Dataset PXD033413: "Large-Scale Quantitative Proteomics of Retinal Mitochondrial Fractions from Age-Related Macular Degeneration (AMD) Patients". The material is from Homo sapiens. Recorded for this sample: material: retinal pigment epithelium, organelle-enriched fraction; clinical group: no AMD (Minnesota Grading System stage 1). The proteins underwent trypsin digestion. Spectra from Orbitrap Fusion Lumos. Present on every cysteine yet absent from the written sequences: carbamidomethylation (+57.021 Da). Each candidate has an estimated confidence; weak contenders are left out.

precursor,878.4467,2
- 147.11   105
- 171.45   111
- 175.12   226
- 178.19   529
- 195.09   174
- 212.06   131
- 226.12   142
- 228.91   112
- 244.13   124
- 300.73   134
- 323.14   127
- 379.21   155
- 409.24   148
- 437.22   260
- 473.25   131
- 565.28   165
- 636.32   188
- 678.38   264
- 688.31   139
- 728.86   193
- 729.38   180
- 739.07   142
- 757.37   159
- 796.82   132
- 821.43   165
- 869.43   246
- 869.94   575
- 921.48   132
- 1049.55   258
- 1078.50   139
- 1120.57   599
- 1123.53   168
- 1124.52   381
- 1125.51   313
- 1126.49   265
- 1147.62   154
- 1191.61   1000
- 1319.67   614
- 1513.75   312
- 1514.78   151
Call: NKGHQAAEIEWLGFR
Chance of being right: 0.99
Calculated monoisotopic mass: 1754.8853 Da
Intensity explained: 62%
From protein: Ermin (ERMN, Q8TAM6)
Position in protein: 149-163
Order taken from the database: E8-E10, W11-L12, G13-F14
Marked peaks: 175.12 y(1), 195.09 internal GH, 226.12 b(2)-NH3, 323.14 internal GHQ, 379.21 y(3), 437.22 b(4), 565.28 b(5), 636.32 b(6), 678.38 y(5), 728.86 y(12)++, 757.37 y(13)++, 821.43 y(14)++, 869.43 precursor-H2O++, 869.94 precursor-NH3++, 1049.55 y(8), 1078.50 b(10), 1120.57 y(9), 1191.61 y(10), 1319.67 y(11), 1513.75 y(13)